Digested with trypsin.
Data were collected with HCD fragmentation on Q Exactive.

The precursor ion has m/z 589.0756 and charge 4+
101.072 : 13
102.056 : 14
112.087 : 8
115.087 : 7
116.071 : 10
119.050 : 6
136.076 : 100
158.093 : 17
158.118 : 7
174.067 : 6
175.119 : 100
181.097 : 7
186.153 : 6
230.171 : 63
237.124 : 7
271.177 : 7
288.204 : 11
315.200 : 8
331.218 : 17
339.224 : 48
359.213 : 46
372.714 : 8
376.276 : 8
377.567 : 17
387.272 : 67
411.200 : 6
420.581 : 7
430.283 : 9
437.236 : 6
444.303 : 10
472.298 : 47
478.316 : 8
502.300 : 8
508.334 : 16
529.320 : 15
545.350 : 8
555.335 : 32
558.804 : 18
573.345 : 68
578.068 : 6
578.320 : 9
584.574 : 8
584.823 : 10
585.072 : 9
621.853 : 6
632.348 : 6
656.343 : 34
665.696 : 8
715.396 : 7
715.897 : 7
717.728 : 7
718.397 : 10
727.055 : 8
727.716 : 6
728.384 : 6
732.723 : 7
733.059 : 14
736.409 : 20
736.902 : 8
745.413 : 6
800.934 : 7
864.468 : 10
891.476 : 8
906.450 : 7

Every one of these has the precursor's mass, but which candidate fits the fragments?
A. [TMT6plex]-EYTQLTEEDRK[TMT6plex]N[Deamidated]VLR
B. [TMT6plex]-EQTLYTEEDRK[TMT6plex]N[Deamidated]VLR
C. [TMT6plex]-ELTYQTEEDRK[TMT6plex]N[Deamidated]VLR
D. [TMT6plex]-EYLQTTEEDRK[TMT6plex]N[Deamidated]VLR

Candidate C. Ion matches (b and y): 15 for A, 15 for B, 18 for C and 15 for D.

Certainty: 0.99
Fragment annotation:
101.072 immonium Q
102.056 immonium E
112.087 immonium R-NH3
136.076 immonium Y
158.093 y1-NH3
175.119 y1
230.171 cleaved tag
271.177 y2-NH3
288.204 y2
331.218 a1
339.224 y6³⁺
359.213 b1
377.567 y7³⁺
387.272 y3
420.581 y8³⁺
430.283 y5²⁺
444.303 a2
472.298 b2
502.300 y4
508.334 y6²⁺
545.350 a3
555.335 b3-H2O
573.345 b3
584.574 precursor-H2O⁴⁺
584.823 precursor-NH3⁴⁺
585.072 precursor-NH3⁴⁺ 13C
621.853 y8-NH3²⁺
656.343 b12³⁺
665.696 y14³⁺
718.397 b4-H2O
727.055 b14³⁺
736.409 b4
736.902 y10-NH3²⁺
745.413 y10²⁺
800.934 y11-NH3²⁺
864.468 b5